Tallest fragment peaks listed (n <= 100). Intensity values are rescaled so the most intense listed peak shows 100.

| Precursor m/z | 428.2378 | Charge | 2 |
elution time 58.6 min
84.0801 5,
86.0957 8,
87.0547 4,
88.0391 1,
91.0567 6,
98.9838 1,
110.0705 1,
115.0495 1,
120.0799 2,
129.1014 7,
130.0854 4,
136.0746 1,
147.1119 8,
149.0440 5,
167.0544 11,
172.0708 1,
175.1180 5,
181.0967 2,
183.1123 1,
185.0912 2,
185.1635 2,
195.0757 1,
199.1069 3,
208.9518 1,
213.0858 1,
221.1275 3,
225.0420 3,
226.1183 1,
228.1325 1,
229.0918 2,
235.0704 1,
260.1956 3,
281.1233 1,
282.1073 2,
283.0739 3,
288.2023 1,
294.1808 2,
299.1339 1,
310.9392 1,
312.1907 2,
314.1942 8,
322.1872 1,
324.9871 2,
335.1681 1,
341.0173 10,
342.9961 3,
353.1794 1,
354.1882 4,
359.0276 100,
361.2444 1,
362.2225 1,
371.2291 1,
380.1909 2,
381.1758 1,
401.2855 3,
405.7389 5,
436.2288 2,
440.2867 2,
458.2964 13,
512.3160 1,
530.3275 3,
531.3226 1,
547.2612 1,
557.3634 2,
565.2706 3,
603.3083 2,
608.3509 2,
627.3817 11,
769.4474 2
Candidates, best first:
1. GGNPELIR	99%
Precursor error: +0.0 ppm
Intensity explained: 16%
Backbone bonds with an ion: 6 of 7
Order not fixed by the main ion series: none
Peak annotations:
imm. L/I 86.0957
a2 87.0547
b2 115.0495
y1 175.1180
b3 229.0918
y2 288.2023
y5²⁺ 314.1942
y3 401.2855
y4-H2O 512.3160
y4 530.3275
y5 627.3817

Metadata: Sample conditions: organism: Saccharomyces cerevisiae. Digestion: trypsin. These are HCD spectra.